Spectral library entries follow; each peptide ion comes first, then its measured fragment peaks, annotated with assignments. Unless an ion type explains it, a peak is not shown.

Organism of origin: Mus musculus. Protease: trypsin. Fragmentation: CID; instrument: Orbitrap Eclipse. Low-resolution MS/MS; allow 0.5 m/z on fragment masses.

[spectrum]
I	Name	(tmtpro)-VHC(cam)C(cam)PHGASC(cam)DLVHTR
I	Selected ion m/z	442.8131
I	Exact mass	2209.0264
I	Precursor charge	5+
       m/z     height        ion
--------------------------------
     850.1         17     b12^2+
     793.6         57     b11^2+
     541.4          5         b2
     529.7        100 y9^2+ or b11^3+
     512.3         19         y4
     431.6         19 b4^2+ or b9-H2O^3+
     413.2         83         y3
     404.3         23         b1
     313.3         19      y5^2+
     276.1         16         y2
Estimated confidence: firm

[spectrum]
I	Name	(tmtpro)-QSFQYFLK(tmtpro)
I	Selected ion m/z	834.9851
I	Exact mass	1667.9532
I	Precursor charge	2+
       m/z     height        ion
--------------------------------
    1237.6         18     y7 13C
    1236.6         74         y7
    1219.6         16     b7 13C
    1218.6        100         b7
    1149.5         26         y6
    1106.5         13     b6 13C
    1105.5         87         b6
    1088.6          7     b6-NH3
    1002.5         37         y5
     959.3         18     b5 13C
     958.5         65         b5
     874.6         63         y4
     825.9         24 parent-H2O^2+
     795.4         64         b4
     712.4          8     y3 13C
     711.5         67         y3
     667.5         40         b3
     649.3          7     b3-H2O
     639.5          8         a3
     565.3         10     y2 13C
     564.4         51         y2
     520.3         19         b2
     451.4         81         y1
     433.3         40         b1
     405.4         10         a1
Estimated confidence: firm